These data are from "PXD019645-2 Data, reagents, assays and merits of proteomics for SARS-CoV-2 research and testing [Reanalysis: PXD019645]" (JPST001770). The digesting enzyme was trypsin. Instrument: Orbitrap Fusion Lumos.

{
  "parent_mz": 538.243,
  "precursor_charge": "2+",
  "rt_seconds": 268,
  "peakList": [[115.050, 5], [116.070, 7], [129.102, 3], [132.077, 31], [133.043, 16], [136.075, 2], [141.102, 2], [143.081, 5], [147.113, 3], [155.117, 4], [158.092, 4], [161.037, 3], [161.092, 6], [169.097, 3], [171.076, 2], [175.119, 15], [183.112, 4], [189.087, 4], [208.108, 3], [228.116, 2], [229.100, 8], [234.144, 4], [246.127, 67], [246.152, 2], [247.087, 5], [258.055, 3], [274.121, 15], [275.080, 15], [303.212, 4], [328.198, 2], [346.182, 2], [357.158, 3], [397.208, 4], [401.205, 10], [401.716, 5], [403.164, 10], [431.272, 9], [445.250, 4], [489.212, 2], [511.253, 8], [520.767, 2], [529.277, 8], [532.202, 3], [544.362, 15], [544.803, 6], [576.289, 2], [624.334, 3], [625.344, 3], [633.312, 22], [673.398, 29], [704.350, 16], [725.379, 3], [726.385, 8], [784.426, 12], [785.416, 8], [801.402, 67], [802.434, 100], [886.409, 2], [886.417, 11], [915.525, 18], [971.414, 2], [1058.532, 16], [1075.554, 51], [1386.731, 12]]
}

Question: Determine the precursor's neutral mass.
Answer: 1074.471 Da, calculated as (m/z − 1.00728) × 2.

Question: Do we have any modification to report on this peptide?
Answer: Yes, report carbamidomethylation on C2.

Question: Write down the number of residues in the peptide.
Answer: 10 residues in total.

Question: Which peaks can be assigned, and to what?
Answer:
m/z 133.04: imm. C(cam)
m/z 158.09: y1-NH3
m/z 175.12: y1
m/z 247.09: a2
m/z 258.06: b2-NH3
m/z 275.08: b2
m/z 346.18: y3
m/z 357.16: internal PAGM
m/z 401.21: y8²⁺
m/z 445.25: y4
m/z 576.29: y5
m/z 633.31: y6
m/z 704.35: y7
m/z 801.40: y8

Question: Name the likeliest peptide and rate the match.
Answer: NC[Carbamidomethyl]PAGMVNGR
Conf.: 0.99
Probably co-isolated: C[Carbamidomethyl]LEELQKR (2+), giving b2 274.12, y2 303.21, b3 403.16, y3 431.27, b4 532.20, y5 673.40, y6 802.43, y7 915.53